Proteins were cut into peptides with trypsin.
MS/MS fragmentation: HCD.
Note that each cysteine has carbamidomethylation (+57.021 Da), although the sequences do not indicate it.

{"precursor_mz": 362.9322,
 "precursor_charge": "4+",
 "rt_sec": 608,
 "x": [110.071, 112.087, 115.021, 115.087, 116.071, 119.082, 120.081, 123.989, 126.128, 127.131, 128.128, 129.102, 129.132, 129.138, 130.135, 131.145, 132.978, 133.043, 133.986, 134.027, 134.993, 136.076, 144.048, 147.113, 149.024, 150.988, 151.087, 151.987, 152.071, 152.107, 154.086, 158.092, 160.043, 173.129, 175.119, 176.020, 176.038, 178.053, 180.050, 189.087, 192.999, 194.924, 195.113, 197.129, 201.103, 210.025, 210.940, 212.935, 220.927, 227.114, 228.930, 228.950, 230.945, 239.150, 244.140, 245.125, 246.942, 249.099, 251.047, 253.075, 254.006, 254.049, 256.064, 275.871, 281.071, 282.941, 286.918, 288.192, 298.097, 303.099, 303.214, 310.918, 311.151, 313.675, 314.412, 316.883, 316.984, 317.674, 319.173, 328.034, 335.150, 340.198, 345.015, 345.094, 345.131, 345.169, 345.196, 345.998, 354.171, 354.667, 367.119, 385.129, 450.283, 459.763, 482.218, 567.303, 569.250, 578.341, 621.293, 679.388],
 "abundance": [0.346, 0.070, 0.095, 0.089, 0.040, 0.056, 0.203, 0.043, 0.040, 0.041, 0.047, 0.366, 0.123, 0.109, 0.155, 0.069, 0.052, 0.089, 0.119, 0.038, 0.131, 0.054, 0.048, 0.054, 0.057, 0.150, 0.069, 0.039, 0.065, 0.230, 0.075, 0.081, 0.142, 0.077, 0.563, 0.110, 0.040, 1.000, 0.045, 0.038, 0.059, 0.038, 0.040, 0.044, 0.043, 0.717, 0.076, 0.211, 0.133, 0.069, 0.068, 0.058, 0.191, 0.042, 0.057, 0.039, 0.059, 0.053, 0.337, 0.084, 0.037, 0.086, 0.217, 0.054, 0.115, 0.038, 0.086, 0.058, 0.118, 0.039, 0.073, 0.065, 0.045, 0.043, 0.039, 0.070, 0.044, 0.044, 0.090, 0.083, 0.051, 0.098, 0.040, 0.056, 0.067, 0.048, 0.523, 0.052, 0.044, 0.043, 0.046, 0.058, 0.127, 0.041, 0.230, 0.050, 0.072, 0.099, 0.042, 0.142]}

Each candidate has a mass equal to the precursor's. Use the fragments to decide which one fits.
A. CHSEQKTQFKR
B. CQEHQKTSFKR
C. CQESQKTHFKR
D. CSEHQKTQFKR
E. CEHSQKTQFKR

CHSEQKTQFKR, option A. Counting the matched b and y ions gives 8 for A, 3 for B, 3 for C, 6 for D and 6 for E.

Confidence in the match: 99%
Peak annotations: imm(H) 110.07, imm(R-NH3) 112.09, imm(F) 120.08, a1 133.04, y1-NH3 158.09, y1 175.12, b2 298.10, y2 303.21, y5(2+) 340.20, b3-H2O 367.12, b3 385.13, y3 450.28, y7-NH3(2+) 459.76, y9-H2O(2+) 567.30, y4 578.34, y5 679.39